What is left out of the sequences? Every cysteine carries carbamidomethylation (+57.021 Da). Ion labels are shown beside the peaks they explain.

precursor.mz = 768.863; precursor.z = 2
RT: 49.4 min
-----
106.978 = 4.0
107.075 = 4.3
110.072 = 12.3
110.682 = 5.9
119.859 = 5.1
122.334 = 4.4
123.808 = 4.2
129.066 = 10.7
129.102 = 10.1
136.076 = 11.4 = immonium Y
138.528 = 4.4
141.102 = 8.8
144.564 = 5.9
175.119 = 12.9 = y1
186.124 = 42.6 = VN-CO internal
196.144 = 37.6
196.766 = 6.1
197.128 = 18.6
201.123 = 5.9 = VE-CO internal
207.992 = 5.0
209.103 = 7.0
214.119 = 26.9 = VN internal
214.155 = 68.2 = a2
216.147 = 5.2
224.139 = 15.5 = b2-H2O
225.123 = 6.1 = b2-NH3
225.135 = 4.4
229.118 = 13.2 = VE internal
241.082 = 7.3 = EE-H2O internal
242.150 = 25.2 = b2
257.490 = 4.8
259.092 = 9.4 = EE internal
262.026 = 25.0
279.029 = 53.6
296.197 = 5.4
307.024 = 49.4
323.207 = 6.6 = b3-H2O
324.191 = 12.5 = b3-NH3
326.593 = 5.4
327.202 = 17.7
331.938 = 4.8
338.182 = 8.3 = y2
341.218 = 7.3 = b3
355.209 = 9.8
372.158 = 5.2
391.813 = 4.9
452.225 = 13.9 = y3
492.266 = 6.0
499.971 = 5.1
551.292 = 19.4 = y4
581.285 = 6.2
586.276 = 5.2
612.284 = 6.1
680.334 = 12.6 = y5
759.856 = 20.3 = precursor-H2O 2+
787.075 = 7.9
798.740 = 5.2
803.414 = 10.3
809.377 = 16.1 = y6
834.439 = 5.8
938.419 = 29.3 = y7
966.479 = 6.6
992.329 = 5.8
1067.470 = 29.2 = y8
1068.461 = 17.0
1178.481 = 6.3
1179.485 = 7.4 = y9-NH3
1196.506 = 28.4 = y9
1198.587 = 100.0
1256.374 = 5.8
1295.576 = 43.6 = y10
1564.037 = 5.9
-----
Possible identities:
  QIVEEEEEVNYR | very high, 99%
PTMs: none | Elemental formula: C65H101N17O26 | Theoretical neutral mass: 1535.7104 Da | Matched intensity: 47% | Bond coverage: 10 of 11 | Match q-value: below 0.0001 | Precursor neutral mass: 1535.711 Da

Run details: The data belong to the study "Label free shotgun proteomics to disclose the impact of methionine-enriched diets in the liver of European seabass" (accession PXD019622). The origin of the sample is Dicentrarchus labrax. Experimental condition: material: liver; time: 85 days of feeding. The enzyme used for digestion was trypsin. Instrument = Q Exactive.